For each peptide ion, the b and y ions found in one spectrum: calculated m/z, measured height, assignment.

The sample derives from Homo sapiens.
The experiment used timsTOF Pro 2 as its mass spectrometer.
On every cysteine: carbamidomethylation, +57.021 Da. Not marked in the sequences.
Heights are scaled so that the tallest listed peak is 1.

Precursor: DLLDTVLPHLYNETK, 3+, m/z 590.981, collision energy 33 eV
229.118 <0.15> "b2"
248.160 <0.21> "y2"
342.202 <0.21> "b3"
377.203 <0.23> "y3"
452.730 <0.21> "y7++"
457.229 <0.07> "b4"
491.246 <0.18> "y4"
501.256 <0.24> "y8++"
557.798 <0.60> "y9++"
558.277 <0.31> "b5"
607.332 <0.29> "y10++"
654.309 <0.63> "y5"
657.856 <0.80> "y11++"
715.370 <0.25> "y12++"
767.393 <0.55> "y6"
771.912 <0.69> "y13++"
904.452 <0.17> "y7"
1001.505 <1.00> "y8"
1004.541 <0.15> "b9"
1114.589 <0.34> "y9"
1213.658 <0.21> "y10"
1314.705 <0.08> "y11"
1429.732 <0.15> "y12"

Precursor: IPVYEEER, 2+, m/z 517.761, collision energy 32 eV
304.162 <0.38> "y2"
433.204 <0.39> "y3"
473.276 <0.44> "b4"
562.247 <0.53> "y4"
725.310 <1.00> "y5"
824.378 <0.41> "y6"
921.431 <0.45> "y7"

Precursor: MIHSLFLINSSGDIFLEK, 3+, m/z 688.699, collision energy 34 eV
276.155 <0.77> "y2"
382.191 <0.69> "b3"
421.733 <0.63> "b7++"
469.223 <0.58> "b4"
536.308 <0.08> "y4"
555.277 <0.74> "y10++"
582.307 <0.71> "b5"
611.819 <0.87> "y11++"
649.392 <0.47> "y5"
729.375 <0.30> "b6"
764.419 <0.54> "y6"
798.438 <0.18> "y14++"
821.440 <1.00> "y7"
842.459 <0.43> "b7"
908.472 <0.41> "y8"
910.483 <0.39> "y16++"
955.543 <0.66> "b8"
959.493 <0.30> "b17++"
995.504 <0.39> "y9"
1069.586 <0.34> "b9"
1109.547 <0.62> "y10"
1156.618 <0.38> "b10"
1222.631 <0.28> "y11"
1482.784 <0.07> "y13"

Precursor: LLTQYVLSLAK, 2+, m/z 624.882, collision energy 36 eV
227.175 <0.79> "b2"
331.234 <0.48> "y3"
418.266 <0.46> "y4"
531.350 <0.51> "y5"
619.345 <0.52> "b5"
630.419 <0.89> "y6"
718.413 <0.23> "b6"
793.482 <0.50> "y7"
921.540 <0.30> "y8"
1022.588 <1.00> "y9"
1135.672 <0.25> "y10"

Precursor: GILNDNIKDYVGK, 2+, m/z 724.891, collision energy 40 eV
513.267 <0.74> "b5"
581.293 <0.92> "y5"
822.472 <0.62> "y7"
868.489 <0.49> "b8"
936.515 <0.60> "y8"
983.516 <0.87> "b9"
1051.542 <1.00> "y9"
1146.579 <0.56> "b10"
1165.585 <0.69> "y10"
1245.647 <0.64> "b11"

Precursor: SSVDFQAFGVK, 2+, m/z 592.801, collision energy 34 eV
303.203 <1.00> "y3"
389.167 <0.50> "b4"
450.271 <0.60> "y4"
521.308 <0.46> "y5"
649.367 <0.32> "y6"
735.331 <0.67> "b7"
796.435 <0.40> "y7"
911.462 <0.53> "y8"
1010.531 <0.49> "y9"
1097.563 <0.47> "y10"